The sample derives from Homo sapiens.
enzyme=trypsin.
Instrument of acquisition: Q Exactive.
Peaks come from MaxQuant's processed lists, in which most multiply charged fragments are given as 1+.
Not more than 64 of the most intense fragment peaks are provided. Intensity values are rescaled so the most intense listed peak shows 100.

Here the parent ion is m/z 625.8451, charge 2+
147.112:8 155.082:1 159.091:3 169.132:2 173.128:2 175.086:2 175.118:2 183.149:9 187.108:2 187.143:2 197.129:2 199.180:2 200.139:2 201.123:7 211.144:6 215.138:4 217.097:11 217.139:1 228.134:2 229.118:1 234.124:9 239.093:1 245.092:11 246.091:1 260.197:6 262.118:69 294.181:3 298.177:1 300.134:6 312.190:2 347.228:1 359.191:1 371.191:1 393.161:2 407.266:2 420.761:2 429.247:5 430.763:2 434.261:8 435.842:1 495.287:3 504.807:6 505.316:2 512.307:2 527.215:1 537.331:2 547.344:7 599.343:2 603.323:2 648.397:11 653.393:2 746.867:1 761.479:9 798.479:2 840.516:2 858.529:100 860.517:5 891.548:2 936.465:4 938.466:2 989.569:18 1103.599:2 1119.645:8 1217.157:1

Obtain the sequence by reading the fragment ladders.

Neutral mass 1249.676 Da (precursor m/z 625.8451, 2+).

y series, read from the C-terminus, starting from water plus a proton (19.018):
y1 147.112: +128.094 = K
y2 260.197: +113.085 = L/I
y3 347.228: +87.031 = S
y4 434.261: +87.033 = S
y5 547.344: +113.083 = L/I
y6 648.397: +101.053 = T
y7 761.479: +113.082 = L/I
y8 858.529: +97.050 = P
y9 989.569: +131.040 = M
y10 1103.599: +114.030 = N
From the end of the y ladder to the whole peptide (MH+): 147.08 = F

b series, N-terminal residue first, counted from a proton (1.007):
b2 262.118: +261.111 = possibly F + N (order not shown)
b3 393.161: +131.043 = M

The assignment is FNMPLTISSLK, and calculation gives its mass as 1249.674 Da. Caveat: nothing in these steps tells L from I.

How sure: confident
Fragment ions:
147.11 → y1
173.13 → internal-IS-28
183.15 → internal-PL-28
187.14 → internal-LT-28
197.13 → internal-LT-18
201.12 → internal-IS
211.14 → internal-PL
215.14 → internal-LT
234.12 → a2
245.09 → b2-17
246.09 → internal-NM
260.20 → y2
262.12 → b2
294.18 → internal-PLT-18
312.19 → internal-PLT
347.23 → y3
393.16 → b3
420.76 → y8-18(2+)
434.26 → y4
495.29 → y9(2+)
512.31 → internal-PLTIS
547.34 → y5
599.34 → internal-PLTISS
648.40 → y6
761.48 → y7
840.52 → y8-18
858.53 → y8
989.57 → y9
1103.60 → y10